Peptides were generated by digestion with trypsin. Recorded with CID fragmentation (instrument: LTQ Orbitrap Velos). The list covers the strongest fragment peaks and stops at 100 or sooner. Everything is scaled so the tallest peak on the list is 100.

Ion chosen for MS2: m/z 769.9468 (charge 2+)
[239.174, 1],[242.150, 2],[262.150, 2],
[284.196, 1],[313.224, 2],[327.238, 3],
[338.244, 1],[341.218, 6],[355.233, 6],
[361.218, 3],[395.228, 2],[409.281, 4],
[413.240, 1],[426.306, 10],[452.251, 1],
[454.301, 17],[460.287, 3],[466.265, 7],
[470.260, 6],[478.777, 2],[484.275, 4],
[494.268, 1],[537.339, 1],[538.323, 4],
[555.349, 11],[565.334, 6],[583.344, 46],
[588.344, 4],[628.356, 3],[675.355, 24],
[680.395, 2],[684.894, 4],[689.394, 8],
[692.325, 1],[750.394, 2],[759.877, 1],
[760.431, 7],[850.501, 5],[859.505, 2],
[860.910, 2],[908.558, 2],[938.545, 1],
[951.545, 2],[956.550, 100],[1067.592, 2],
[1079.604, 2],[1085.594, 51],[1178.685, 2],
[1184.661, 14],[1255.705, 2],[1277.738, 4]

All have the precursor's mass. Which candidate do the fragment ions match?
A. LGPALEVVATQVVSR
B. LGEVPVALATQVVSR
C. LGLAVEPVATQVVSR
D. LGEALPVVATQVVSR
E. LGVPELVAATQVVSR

The peptide is LGLAVEPVATQVVSR (C). Matched b and y ion counts: 14 for A, 12 for B, 24 for C, 15 for D and 12 for E.

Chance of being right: 99%
Labelled peaks: 242.150 is internal GLA, 262.150 is y2, 284.196 is b3, 327.238 is a4, 341.218 is internal GLAV, 355.233 is b4, 361.218 is y3, 413.240 is internal LAVE, 426.306 is a5, 454.301 is b5, 460.287 is y4, 470.260 is y9-NH3++, 478.777 is y9++, 555.349 is a6, 565.334 is b6-H2O, 583.344 is b6, 588.344 is y5, 628.356 is y12++, 680.395 is b7, 684.894 is y13++, 689.394 is y6, 760.431 is y7, 850.501 is b9, 859.505 is y8, 938.545 is y9-H2O, 951.545 is b10, 956.550 is y9, 1067.592 is y10-H2O, 1079.604 is b11, 1085.594 is y10, 1178.685 is b12, 1184.661 is y11, 1255.705 is y12, 1277.738 is b13